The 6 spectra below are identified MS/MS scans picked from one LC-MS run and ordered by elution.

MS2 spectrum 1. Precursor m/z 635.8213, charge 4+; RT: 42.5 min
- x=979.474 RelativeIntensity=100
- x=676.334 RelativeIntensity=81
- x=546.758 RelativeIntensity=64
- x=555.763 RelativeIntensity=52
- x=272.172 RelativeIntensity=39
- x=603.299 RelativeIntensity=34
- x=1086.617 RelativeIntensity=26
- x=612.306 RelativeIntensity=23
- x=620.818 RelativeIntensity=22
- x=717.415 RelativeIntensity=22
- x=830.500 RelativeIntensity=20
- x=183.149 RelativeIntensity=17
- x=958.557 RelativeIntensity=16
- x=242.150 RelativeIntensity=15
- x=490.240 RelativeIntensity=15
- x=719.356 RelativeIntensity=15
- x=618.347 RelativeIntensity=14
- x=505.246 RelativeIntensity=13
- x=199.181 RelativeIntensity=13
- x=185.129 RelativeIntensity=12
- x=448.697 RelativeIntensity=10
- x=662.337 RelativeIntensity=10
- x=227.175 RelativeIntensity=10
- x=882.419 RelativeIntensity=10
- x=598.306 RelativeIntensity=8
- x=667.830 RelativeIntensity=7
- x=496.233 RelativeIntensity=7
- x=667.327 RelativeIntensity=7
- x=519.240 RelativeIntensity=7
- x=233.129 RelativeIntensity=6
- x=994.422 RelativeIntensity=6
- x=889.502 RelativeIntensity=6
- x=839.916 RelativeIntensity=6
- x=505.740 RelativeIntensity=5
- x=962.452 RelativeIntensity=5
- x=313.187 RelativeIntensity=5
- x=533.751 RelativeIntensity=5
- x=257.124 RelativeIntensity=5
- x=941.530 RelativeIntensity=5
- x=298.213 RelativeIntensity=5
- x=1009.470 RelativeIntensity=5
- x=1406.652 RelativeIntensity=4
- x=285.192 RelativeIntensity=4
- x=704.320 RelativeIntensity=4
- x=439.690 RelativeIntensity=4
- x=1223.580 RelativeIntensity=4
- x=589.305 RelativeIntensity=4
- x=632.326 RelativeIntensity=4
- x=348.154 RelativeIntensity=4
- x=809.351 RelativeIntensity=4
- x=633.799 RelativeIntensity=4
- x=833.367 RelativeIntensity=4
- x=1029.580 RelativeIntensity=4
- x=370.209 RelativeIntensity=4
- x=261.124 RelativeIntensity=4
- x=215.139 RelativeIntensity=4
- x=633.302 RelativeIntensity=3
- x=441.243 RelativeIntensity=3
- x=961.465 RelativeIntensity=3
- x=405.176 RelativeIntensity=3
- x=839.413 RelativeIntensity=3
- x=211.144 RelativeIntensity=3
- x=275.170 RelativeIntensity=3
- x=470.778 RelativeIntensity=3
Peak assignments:
internal PL-28: 183.149
internal PL: 211.144
internal LT: 215.139
internal PY-28: 233.129
internal PY: 261.124
internal PYS: 348.154
b7^2+: 405.176
b8-18^2+: 439.690
b8^2+: 448.697
y8^2+: 490.240
b9-18^2+: 496.233
y4: 519.240
b10-18^2+: 546.758
b10^2+: 555.763
b11-18^2+: 603.299
b11^2+: 612.306
y5: 632.326
b12-18^2+: 667.327
b12-18^2+ isotope: 667.830
b12^2+: 676.334
internal PYSLNE: 704.320
y6: 719.356
b7: 809.351
y7: 882.419
y8-18: 961.465
y8-17: 962.452
y8: 979.474
b9: 1009.470
Best match: VRDDEGHSLTIQPLPYSLNEEK
Assignment confidence: secure
Mods: none; Calculated mass: 2539.2554 Da; Mass error: +0.3 ppm; Bonds covered: 11 of 21; Order not fixed by the main ion series: V1-H7, P13-L14, N19-K22
Probably co-isolated: ALGAQLVLTEGAK, 2+, precursor 635.87. Ions: b2 185.129, b3 242.150, y3 275.170, b4 313.187, b5 441.243, y6 618.347, y7 717.415, y8 830.500, y9 958.557, y11 1086.617

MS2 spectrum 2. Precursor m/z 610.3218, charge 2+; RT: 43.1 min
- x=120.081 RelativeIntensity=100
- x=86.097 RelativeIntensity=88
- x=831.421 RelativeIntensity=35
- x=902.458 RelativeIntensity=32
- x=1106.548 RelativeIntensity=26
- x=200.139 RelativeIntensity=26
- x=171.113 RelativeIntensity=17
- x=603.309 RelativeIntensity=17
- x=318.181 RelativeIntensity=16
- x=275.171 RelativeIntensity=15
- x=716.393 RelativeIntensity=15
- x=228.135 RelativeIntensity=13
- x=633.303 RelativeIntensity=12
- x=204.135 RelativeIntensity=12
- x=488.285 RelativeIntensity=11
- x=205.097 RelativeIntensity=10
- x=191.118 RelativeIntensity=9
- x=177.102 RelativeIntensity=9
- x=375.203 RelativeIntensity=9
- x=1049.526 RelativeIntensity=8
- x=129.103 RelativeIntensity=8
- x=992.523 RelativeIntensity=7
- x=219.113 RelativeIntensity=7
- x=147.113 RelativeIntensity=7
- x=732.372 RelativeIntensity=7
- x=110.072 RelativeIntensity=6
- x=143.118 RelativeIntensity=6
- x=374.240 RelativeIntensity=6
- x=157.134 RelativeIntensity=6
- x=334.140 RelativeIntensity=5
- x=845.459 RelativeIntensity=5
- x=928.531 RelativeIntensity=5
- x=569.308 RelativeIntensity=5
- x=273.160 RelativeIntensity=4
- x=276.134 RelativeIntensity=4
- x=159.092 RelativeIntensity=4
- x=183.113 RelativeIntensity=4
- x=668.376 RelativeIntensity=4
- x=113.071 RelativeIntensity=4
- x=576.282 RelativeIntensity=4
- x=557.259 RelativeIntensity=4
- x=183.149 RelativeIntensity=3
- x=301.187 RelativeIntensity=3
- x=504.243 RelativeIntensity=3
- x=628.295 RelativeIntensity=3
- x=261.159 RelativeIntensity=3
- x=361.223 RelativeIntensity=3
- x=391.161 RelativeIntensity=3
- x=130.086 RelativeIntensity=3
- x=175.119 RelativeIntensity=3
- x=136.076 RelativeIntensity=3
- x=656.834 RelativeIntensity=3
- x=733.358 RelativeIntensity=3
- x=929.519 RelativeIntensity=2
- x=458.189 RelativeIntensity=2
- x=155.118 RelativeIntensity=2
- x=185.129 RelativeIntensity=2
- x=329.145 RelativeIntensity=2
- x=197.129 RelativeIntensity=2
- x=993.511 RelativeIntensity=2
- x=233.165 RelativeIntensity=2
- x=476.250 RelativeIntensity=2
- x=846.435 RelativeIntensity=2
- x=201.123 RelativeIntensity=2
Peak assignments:
immonium L/I: 86.097
immonium F: 120.081
y1-18: 129.103
y1-17: 130.086
a2: 143.118
y1: 147.113
b2: 171.113
internal GF-28: 177.102
internal FA-28: 191.118
y2: 204.135
internal GF: 205.097
internal FA: 219.113
internal VAG: 228.135
y3: 275.171
internal GFA: 276.134
b3: 318.181
internal DNV: 329.145
internal FAD: 334.140
y4: 374.240
internal GFAD: 391.161
internal DIDN: 458.189
a5: 476.250
y5: 488.285
b5: 504.243
y6: 603.309
y7: 716.393
y8: 831.421
y9: 902.458
y10: 1049.526
y11: 1106.548
Best match: IGFADIDNVAGK
Assignment confidence: secure
Mods: none; Calculated mass: 1218.6245 Da; Mass error: +3.8 ppm; Bonds covered: 11 of 11; Order not fixed by the main ion series: none

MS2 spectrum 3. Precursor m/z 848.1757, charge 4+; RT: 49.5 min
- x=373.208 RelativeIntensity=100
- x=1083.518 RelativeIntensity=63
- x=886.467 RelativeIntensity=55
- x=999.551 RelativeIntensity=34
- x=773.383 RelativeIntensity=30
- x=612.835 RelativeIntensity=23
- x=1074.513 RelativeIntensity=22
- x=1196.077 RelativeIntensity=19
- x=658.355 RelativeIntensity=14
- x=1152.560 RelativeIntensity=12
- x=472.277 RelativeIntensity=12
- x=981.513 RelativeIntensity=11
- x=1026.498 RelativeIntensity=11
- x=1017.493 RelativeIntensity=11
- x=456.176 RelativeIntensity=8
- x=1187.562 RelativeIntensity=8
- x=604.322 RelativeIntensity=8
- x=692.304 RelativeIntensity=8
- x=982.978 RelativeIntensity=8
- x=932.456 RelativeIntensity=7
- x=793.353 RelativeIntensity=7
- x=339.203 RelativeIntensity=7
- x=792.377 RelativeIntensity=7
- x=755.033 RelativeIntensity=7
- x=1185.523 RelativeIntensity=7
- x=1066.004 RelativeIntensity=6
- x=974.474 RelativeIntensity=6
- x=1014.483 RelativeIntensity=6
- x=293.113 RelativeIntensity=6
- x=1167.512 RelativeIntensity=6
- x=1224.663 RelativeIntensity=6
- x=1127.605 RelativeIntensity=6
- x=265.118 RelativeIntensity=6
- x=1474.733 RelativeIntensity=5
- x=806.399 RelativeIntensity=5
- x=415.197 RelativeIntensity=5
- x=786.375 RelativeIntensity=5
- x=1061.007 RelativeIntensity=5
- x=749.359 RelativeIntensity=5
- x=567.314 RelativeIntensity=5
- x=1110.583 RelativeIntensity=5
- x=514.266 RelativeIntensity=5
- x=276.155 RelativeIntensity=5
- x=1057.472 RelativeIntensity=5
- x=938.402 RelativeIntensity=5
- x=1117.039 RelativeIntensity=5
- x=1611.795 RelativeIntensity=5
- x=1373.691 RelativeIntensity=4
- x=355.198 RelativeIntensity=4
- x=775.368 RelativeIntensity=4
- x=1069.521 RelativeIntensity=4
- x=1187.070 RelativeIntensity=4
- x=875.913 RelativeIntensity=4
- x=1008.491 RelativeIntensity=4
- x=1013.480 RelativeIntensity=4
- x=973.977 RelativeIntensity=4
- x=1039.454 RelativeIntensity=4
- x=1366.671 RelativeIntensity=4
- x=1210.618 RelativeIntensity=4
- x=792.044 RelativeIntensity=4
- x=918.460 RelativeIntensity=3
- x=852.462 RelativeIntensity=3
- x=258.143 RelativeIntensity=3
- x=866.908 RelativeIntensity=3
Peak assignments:
y2-18: 258.143
a2: 265.118
y2: 276.155
b2: 293.113
internal PQI: 339.203
y3-18: 355.198
y3: 373.208
internal IDW: 415.197
b3: 456.176
y4: 472.277
internal IDWV: 514.266
internal PQIID: 567.314
y10-17^2+: 604.322
y10^2+: 612.835
y5: 658.355
b5: 692.304
b19^3+: 755.033
y6: 773.383
b6: 793.353
b14-18^2+: 866.908
b14^2+: 875.913
y7: 886.467
b15^2+: 932.456
b7-18: 938.402
b16-18^2+: 973.977
b16-17^2+: 974.474
b16^2+: 982.978
y8: 999.551
b17-18^2+: 1017.493
b17^2+: 1026.498
b8-18: 1039.454
b8: 1057.472
b18-18^2+: 1074.513
b18^2+: 1083.518
y9-17: 1110.583
y9: 1127.605
b9-18: 1167.512
b9: 1185.523
b20-18^2+: 1187.070
b20-17^2+: 1187.562
b20^2+: 1196.077
y10: 1224.663
b23^2+: 1366.671
Best match: EYYVHTYTQPSRPQITSNPQIIDWVPEK
Assignment confidence: secure
Mods: none; Calculated mass: 3388.6728 Da; Mass error: +0.3 ppm; Bonds covered: 19 of 27; Order not fixed by the main ion series: E1-Y2, V4-H5, Y7-T8, P10-Q14, E27-K28

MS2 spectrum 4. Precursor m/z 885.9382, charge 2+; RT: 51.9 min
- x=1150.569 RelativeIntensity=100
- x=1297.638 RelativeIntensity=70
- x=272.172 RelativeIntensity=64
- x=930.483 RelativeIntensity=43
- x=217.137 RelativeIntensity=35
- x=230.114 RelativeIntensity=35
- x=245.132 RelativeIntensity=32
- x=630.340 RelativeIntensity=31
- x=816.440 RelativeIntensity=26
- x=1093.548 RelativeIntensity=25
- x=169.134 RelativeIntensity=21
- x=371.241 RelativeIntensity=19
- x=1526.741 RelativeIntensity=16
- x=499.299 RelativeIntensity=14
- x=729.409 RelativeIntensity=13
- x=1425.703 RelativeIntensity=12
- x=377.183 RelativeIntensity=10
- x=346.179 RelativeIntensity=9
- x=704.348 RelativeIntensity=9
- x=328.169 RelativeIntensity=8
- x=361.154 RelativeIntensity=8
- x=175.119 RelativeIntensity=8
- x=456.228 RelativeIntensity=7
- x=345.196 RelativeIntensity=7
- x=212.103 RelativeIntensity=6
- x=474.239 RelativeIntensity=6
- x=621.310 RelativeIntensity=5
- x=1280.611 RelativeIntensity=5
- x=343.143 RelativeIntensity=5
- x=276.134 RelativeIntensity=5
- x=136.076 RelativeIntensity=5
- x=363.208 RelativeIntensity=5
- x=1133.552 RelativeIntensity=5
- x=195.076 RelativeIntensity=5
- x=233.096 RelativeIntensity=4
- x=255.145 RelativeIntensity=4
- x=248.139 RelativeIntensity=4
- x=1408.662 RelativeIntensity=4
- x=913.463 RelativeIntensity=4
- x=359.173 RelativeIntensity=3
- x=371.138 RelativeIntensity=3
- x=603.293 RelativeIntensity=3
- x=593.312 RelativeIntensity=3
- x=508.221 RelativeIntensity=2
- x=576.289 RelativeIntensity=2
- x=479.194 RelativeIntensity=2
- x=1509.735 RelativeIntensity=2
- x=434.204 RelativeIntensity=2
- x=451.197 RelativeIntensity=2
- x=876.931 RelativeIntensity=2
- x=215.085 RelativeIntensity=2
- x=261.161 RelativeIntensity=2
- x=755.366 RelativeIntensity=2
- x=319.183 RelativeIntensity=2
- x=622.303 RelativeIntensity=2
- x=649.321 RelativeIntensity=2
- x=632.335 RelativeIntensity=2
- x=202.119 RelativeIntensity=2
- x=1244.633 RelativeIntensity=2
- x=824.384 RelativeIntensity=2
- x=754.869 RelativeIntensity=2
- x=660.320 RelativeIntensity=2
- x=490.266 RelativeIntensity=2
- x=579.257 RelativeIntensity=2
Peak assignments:
immonium Y: 136.076
y1: 175.119
internal TQ-28: 202.119
internal TQ-18: 212.103
internal MT-18: 215.085
a2: 217.137
internal TQ: 230.114
internal MT: 233.096
b2: 245.132
internal QF-28: 248.139
y2-17: 255.145
y2: 272.172
internal QF: 276.134
b3-18: 328.169
internal MTQ-18: 343.143
b3: 346.179
internal VMQ: 359.173
internal MTQ: 361.154
y3: 371.241
internal TQF: 377.183
internal TQFG: 434.204
b4-18: 456.228
b4: 474.239
y4: 499.299
internal MTQF: 508.221
a5: 593.312
b5-18: 603.293
b5: 621.310
b5 isotope: 622.303
y5: 630.340
y11^2+: 649.321
b6-18: 660.320
y12-18^2+: 704.348
y6: 729.409
y13-18^2+: 754.869
y13-17^2+: 755.366
y7: 816.440
p-18^2+: 876.931
y8-17: 913.463
y8: 930.483
y9: 1093.548
y10-17: 1133.552
y10: 1150.569
y11-17: 1280.611
y11: 1297.638
y12-17: 1408.662
y12: 1425.703
y13: 1526.741
Best match: LMTQFGYNSVMQVPR
Assignment confidence: secure
Mods: none; Calculated mass: 1769.8593 Da; Mass error: +1.4 ppm; Bonds covered: 13 of 14; Order not fixed by the main ion series: L1-M2

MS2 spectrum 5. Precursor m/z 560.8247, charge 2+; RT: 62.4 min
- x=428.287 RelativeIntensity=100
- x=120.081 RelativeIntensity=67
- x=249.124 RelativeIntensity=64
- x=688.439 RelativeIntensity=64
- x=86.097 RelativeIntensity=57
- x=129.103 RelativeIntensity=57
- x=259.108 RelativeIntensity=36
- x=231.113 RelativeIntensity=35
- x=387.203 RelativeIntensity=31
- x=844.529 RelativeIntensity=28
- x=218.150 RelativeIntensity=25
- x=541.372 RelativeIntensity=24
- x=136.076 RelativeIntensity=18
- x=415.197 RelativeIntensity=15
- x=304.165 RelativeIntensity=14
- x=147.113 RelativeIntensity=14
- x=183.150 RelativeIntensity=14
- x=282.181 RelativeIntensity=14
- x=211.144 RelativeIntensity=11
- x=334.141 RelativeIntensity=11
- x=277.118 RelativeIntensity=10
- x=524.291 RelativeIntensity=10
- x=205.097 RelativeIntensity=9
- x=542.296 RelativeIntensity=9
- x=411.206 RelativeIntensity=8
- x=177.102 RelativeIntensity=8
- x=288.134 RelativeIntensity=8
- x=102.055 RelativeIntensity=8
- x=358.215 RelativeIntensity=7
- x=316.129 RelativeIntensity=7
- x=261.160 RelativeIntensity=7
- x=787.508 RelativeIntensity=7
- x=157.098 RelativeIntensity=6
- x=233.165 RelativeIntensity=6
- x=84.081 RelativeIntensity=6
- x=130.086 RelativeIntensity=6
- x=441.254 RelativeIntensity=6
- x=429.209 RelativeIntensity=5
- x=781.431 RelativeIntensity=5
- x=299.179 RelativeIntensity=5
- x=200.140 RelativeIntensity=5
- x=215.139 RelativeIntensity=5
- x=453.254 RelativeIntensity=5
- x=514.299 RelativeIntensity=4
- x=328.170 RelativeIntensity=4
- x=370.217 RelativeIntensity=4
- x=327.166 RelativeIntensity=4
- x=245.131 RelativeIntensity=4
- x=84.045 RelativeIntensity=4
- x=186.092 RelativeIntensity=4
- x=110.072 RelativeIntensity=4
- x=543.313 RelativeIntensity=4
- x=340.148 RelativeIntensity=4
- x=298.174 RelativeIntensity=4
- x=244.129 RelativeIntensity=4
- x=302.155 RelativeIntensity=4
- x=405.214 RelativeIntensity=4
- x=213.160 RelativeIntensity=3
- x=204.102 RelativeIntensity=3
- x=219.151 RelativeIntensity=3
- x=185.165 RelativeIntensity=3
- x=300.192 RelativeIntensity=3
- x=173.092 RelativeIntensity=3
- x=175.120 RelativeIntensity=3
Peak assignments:
immonium E-18: 84.045
immonium K-17: 84.081
immonium L/I: 86.097
a1: 102.055
immonium F: 120.081
y1-18: 129.103
y1-17: 130.086
y1: 147.113
internal GV: 157.098
internal FG-28: 177.102
internal LP-28: 183.150
y2-18: 200.140
internal FG: 205.097
internal LP: 211.144
y2: 218.150
y2 isotope: 219.151
internal FL-28: 233.165
a2: 249.124
b2-18: 259.108
internal FL: 261.160
b2: 277.118
internal PIA: 282.181
internal FGV: 304.165
b3-18: 316.129
b3: 334.141
internal FLP: 358.215
b4-18: 415.197
y4: 428.287
y5: 541.372
y6: 688.439
y7: 787.508
y8: 844.529
Best match: EFGVFLPIAK
Assignment confidence: secure
Mods: none; Calculated mass: 1119.6328 Da; Mass error: +1.8 ppm; Bonds covered: 7 of 9; Order not fixed by the main ion series: E1-F2, P7-I8

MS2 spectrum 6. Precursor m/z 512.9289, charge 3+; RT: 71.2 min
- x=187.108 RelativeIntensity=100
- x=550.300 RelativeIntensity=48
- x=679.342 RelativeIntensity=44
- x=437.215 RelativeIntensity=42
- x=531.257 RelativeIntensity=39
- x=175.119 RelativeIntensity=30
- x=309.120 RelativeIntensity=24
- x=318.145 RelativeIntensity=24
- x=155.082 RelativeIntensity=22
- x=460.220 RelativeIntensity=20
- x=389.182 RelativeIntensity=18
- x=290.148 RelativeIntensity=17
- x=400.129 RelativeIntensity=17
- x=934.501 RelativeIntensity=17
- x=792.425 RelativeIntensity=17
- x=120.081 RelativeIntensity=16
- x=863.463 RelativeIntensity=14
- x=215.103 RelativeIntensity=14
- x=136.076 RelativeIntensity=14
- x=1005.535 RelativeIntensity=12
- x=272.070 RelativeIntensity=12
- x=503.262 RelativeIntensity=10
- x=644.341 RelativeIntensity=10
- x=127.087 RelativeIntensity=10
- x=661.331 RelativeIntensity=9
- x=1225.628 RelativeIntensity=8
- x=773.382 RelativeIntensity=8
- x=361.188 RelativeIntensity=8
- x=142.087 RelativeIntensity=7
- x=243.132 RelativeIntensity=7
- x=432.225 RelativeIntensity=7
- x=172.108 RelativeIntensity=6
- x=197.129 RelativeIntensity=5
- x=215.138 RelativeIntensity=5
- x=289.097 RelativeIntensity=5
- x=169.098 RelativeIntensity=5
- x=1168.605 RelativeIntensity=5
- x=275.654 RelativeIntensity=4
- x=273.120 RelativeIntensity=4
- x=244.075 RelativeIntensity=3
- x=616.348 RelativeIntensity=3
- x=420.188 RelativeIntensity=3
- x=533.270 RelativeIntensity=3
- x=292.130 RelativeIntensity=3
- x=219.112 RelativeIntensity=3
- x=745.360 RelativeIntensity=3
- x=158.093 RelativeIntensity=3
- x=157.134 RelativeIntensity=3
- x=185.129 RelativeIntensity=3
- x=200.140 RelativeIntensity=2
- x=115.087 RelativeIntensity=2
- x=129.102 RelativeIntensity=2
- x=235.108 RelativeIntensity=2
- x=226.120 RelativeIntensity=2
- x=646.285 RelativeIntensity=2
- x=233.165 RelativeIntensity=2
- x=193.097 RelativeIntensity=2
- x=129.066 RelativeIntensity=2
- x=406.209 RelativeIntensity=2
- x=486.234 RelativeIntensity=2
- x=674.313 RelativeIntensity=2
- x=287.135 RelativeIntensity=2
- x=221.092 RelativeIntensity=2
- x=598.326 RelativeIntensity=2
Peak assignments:
immonium F: 120.081
internal PG-28: 127.087
immonium Y: 136.076
internal PG: 155.082
internal AL-28: 157.134
y1-17: 158.093
y1: 175.119
internal AL: 185.129
a2: 187.108
internal GY-28: 193.097
internal VP: 197.129
b2: 215.103
internal LE-28: 215.138
y3^2+: 219.112
internal GY: 221.092
internal YA: 235.108
internal LE: 243.132
y2-17: 273.120
y4^2+: 275.654
y2: 290.148
internal GYA: 292.130
internal PGY: 318.145
internal PGYA: 389.182
y3-17: 420.188
y3: 437.215
internal PGYAA: 460.220
internal PGYAAA: 531.257
y4-17: 533.270
y4: 550.300
y5-18: 661.331
b7: 674.313
y5: 679.342
b8: 745.360
y6: 792.425
y7: 863.463
y8: 934.501
y9: 1005.535
y10: 1168.605
y11: 1225.628
Best match: DVPGYAAALELFDR
Assignment confidence: secure
Mods: none; Calculated mass: 1535.7620 Da; Mass error: +1.9 ppm; Bonds covered: 12 of 13; Order not fixed by the main ion series: D1-V2

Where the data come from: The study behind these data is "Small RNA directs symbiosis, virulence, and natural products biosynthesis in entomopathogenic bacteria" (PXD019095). Species of origin: Photorhabdus laumondii. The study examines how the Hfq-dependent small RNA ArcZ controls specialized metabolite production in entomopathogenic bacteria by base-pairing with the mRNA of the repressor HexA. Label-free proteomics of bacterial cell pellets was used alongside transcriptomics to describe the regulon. Cell pellets lysed in deoxycholate buffer, reduced with TCEP, alkylated with chloroacetamide, trypsin digested, desalted on C18 spin columns; nanoLC C18 30 min gradient on Q Exactive Plus, label-free quantification. The proteins were cleaved with trypsin.